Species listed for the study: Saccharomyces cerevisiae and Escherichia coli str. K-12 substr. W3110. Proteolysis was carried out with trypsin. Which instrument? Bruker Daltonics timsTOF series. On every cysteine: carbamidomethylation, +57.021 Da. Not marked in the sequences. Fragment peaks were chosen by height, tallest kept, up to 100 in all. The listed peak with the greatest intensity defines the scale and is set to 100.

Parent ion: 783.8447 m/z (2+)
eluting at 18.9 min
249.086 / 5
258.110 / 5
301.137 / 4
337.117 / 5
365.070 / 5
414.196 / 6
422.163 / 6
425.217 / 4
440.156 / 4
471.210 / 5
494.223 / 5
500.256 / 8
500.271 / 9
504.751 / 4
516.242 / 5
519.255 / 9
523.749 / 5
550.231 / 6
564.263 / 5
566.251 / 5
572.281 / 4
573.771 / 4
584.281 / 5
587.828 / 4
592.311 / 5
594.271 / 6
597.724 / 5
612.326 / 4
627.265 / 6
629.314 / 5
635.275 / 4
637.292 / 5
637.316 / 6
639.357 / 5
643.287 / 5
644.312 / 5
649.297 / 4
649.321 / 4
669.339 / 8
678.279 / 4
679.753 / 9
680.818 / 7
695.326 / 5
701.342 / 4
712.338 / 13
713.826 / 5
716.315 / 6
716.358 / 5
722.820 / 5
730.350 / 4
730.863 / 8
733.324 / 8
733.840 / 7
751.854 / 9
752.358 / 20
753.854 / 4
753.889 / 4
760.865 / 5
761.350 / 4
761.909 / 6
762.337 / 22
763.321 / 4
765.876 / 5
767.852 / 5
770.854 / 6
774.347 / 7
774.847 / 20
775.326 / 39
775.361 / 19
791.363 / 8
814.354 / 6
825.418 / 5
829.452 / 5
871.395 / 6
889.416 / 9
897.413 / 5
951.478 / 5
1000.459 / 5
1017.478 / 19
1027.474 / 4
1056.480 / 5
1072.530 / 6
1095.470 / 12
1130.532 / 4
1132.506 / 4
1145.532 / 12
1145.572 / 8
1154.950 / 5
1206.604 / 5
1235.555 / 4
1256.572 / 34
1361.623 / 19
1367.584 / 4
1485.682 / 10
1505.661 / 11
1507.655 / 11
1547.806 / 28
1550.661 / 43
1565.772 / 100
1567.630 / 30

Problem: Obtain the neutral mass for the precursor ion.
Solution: It comes to 1565.675 Da, via (m/z − 1.00728) × 2.

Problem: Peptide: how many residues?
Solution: Number of residues: 12.

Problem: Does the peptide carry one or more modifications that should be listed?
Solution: Yes: carbamylation on the N-terminus and oxidation on M7.

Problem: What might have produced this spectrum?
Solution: (+43.01)-YSQQQLM(+15.99)ETSHR
Est. probability: 0.85

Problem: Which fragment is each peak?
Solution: 422.16 (b3); 500.26 (y4); 550.23 (b4); 564.26 (y9-18^2+); 637.29 (y10^2+); 678.28 (b5); 680.82 (y11^2+); 712.34 (y6-64); 751.85 (prec-64^2+); 774.35 (b6-17); 774.85 (prec-18^2+); 775.33 (prec-17^2+); 791.36 (b6); 825.42 (y7-64); 871.40 (y7-18); 889.42 (y7); 1000.46 (y8-17); 1017.48 (y8); 1145.53 (y9); 1256.57 (y10-17)

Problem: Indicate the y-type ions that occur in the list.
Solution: y4, y7, y8, y9, y10 and y11.

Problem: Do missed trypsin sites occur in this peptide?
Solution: No missed sites.

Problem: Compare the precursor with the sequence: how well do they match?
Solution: Against the calculated m/z of 783.8519, the error is -9.2 ppm.

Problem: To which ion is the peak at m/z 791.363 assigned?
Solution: m/z 791.363 is b6: the first 6 residues (YSQQQL), charge 1+.